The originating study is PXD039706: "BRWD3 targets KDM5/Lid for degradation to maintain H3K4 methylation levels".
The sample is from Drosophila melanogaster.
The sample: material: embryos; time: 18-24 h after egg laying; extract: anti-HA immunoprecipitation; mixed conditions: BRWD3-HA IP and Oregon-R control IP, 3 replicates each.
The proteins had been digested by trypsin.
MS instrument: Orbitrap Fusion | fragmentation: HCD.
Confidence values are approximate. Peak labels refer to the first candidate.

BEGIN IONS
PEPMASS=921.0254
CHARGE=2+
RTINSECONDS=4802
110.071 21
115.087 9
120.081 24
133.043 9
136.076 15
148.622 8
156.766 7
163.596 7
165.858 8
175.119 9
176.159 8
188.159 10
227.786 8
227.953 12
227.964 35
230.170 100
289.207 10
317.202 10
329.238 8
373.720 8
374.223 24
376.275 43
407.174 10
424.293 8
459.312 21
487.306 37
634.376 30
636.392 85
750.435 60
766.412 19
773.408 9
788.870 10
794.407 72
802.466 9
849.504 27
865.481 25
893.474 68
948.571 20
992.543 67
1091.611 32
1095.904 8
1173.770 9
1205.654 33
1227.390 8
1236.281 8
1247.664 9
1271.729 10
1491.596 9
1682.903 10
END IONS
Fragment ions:
y1 +K[+229.1629]	376.275
y3 +PY	636.392
y4 +N	750.435
y5 +V	849.504
y6 +V	948.571
b1 +[+229.1629]-S	317.202
b2 +G	374.223
b3 +L	487.306
b4 +F	634.376
b5 +C[+57.0215]	794.407
b6 +V	893.474
b7 +V	992.543
b8 +V	1091.611
b9 +N	1205.654
a1	289.207
a3	459.312
a5	766.412
a6	865.481
int(FC[+57.0215]V)	407.174
immonium F	120.081
immonium C(cam)	133.043
immonium Y	136.076
whole tag	230.170
Suggested sequence: [+229.1629]-SGLFC[+57.0215]VVVNPYK[+229.1629] (0.99)
Modified residues: a TMT 6/10/11-plex tag on the N-terminus, carbamidomethylation on C5 and a TMT 6/10/11-plex tag on K12
Calculated mass: 1840.0323 Da
Bond coverage: 10 of 11
Specificity: one end was not made by the enzyme
Stretches of unproven order: P10-Y11